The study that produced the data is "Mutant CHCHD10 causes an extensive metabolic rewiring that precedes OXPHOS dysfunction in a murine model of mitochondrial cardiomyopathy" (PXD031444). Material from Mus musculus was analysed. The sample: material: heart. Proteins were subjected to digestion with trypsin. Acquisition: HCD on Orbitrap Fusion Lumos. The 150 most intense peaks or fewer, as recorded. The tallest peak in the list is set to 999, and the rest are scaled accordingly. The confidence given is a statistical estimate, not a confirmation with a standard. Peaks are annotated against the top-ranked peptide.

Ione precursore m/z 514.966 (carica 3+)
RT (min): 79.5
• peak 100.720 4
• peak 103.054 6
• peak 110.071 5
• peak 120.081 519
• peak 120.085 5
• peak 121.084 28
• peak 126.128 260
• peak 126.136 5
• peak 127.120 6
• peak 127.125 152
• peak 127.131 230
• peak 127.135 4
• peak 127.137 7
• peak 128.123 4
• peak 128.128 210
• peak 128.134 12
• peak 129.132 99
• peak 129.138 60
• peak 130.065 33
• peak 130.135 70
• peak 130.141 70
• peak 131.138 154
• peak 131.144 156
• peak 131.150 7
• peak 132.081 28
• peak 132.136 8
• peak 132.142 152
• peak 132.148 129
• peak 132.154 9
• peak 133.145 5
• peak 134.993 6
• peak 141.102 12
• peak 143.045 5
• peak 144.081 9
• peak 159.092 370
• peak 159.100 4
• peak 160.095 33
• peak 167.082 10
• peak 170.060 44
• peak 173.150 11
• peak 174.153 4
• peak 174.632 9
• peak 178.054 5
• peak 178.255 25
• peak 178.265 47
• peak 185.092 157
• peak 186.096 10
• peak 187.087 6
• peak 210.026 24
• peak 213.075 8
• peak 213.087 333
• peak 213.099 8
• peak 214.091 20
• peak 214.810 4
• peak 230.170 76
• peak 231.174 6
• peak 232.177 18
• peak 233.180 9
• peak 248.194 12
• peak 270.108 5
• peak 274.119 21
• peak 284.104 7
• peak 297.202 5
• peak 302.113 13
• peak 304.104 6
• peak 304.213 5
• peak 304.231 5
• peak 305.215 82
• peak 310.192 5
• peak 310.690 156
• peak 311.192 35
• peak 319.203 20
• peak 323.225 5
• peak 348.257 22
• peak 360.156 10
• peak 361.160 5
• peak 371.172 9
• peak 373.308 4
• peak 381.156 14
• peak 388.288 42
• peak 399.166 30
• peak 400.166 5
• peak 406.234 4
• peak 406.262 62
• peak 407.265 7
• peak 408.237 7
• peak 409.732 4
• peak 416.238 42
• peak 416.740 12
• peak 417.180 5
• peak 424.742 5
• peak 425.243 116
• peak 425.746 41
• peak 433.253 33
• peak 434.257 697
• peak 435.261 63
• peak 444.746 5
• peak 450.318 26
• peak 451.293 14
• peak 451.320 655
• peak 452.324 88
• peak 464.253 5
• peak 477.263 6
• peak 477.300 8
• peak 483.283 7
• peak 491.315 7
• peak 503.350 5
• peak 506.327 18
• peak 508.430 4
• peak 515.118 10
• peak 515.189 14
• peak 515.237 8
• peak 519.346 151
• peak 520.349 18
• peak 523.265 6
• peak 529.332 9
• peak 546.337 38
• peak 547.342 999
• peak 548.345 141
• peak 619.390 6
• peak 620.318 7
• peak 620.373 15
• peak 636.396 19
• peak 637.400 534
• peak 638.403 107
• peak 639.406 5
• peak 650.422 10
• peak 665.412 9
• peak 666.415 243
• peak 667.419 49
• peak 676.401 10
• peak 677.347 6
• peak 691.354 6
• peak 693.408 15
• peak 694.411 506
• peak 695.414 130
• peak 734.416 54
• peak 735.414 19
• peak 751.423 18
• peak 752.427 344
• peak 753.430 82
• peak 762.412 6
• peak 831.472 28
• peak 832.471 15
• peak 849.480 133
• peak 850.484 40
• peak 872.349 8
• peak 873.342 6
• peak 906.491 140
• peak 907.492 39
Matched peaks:
| m/z | ion |
|---|---|
| 547.342 | b2 |
| 434.257 | b1 |
| 451.320 | y1 |
| 637.400 | y2 |
| 120.081 | immonium F |
| 694.411 | b3 |
| 159.092 | immonium W |
| 752.427 | y3 |
| 213.087 | internal PD |
| 126.128 | reporter |
| 666.415 | a3 |
| 127.131 | reporter |
| 128.128 | reporter |
| 185.092 | internal PD-CO |
| 131.144 | reporter |
| 310.690 | y2-NH3^2 |
| 131.138 | reporter |
| 127.125 | reporter |
| 132.142 | reporter |
| 519.346 | a2 |
| 548.345 | b2+i |
| 906.491 | b5 |
| 849.480 | y4 |
| 695.414 | b3+i |
| 132.148 | reporter |
| 425.243 | y4^2 |
| 638.403 | y2+i |
| 129.132 | reporter |
| 452.324 | y1+i |
| 753.430 | y3+i |
| 305.215 | whole tag |
| 130.135 | reporter |
| 130.141 | reporter |
| 435.261 | b1+i |
| 406.262 | a1 |
| 129.138 | reporter |
| 734.416 | y3-H2O |
| 667.419 | a3+i |
| 416.238 | y4-H2O^2 |
| 425.746 | y4^2+i |
| 850.484 | y4+i |
| 907.492 | b5+i |
| 311.192 | y2-NH3^2+i |
| 160.095 | immonium W+i |
| 399.166 | internal PDW |
| 831.472 | y4-H2O |
| 121.084 | immonium F+i |
| 274.119 | internal DW-CO |
| 214.091 | internal PD+i |
| 319.203 | y2^2 |
| 735.414 | y3-H2O+i |
| 520.349 | a2+i |
| 620.373 | y2-NH3 |
| 832.471 | y4-H2O+i |
| 302.113 | internal DW |
| 416.740 | y4-H2O^2+i |
| 128.134 | reporter |
| 186.096 | internal PD-CO+i |
| 360.156 | internal FPD |
| 676.401 | b3-H2O |
| 132.154 | reporter |
| 529.332 | b2-H2O |
| 132.136 | reporter |
| 407.265 | a1+i |
| 127.137 | reporter |
| 131.150 | reporter |
| 127.120 | reporter |
| 619.390 | y2-H2O |
| 133.145 | reporter |
| 639.406 | y2+2i |
| 361.160 | internal FPD+i |
| 126.136 | reporter |
| 400.166 | internal PDW+i |
| 128.123 | reporter |
| 127.135 | reporter |
Peptide matches:
1. [TMTpro]-ELFPDWK[TMTpro]: 0.99
Formula: C62[13C]14H113N11[15N]4O18; Bonds covered: 6 of 6; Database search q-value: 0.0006; Protein's organism: Mus musculus; Measured neutral mass: 1541.876 Da; Stretches of unproven order: none